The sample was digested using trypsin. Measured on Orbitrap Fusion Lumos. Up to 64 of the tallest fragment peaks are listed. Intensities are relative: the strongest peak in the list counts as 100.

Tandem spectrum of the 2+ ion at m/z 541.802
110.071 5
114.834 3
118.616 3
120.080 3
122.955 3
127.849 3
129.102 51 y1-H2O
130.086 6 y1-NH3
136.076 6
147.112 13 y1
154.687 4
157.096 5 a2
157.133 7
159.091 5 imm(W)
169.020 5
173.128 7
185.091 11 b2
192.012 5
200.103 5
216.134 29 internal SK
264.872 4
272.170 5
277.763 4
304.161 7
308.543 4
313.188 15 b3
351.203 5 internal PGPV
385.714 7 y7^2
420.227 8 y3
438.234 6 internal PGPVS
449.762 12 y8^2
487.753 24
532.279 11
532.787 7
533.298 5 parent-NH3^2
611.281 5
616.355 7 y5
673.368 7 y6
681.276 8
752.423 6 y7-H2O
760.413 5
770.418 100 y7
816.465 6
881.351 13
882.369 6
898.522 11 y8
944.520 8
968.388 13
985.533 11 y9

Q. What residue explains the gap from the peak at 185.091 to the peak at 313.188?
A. The residue mass of lysine (K) is 128.095, which matches the gap of 128.097.

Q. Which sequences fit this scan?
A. PSKPGPVSWK, 99%

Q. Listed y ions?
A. y1, y3, y5, y6, y7, y8 and y9.